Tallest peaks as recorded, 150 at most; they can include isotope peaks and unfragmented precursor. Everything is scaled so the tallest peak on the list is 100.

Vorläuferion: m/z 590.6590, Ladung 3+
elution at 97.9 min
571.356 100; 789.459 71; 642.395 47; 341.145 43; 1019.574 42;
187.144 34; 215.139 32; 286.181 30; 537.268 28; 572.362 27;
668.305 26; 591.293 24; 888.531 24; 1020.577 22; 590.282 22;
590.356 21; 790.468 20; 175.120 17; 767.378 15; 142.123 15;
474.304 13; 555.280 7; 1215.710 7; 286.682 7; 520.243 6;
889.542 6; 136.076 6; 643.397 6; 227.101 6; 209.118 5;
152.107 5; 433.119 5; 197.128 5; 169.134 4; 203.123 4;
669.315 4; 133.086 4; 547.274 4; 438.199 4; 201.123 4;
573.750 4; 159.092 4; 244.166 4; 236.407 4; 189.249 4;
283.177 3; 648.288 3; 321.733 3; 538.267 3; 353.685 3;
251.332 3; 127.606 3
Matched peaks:
* 571.36 = y5
* 789.46 = y7
* 642.40 = y6
* 341.15 = int PEN
* 1019.57 = y9
* 187.14 = a2
* 215.14 = b2
* 286.18 = y5 2+
* 537.27 = b5-H2O
* 572.36 = y5 isotope
* 668.31 = int PENPVM
* 888.53 = y8
* 1020.58 = y9 isotope
* 790.47 = y7 isotope
* 175.12 = y1
* 474.30 = y4
* 555.28 = b5
* 1215.71 = y11
* 286.68 = y5 2+ isotope
* 889.54 = y8 isotope
* 643.40 = y6 isotope
* 227.10 = int PE
* 197.13 = b2-H2O
* 438.20 = int PENP
* 538.27 = b5-H2O isotope
Peptide: LTPENPVMVFAPSVLR
How sure: 99%
Lower-ranked matches: none
Mods: none | Molecular formula: C81H132N20O22S | Share of listed intensity explained: 77% | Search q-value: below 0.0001 | Source protein: ornithine decarboxylase (Pden_2321, A1B4G8) | Location: 25-40 | Species: Paracoccus denitrificans

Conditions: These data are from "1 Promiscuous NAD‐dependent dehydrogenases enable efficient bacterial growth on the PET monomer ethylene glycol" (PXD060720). The analysed material came from Paracoccus denitrificans SD1. The sample: material: cells. Digestion of the proteins employed trypsin. Instrument = Orbitrap Exploris 480; fragmentation = HCD.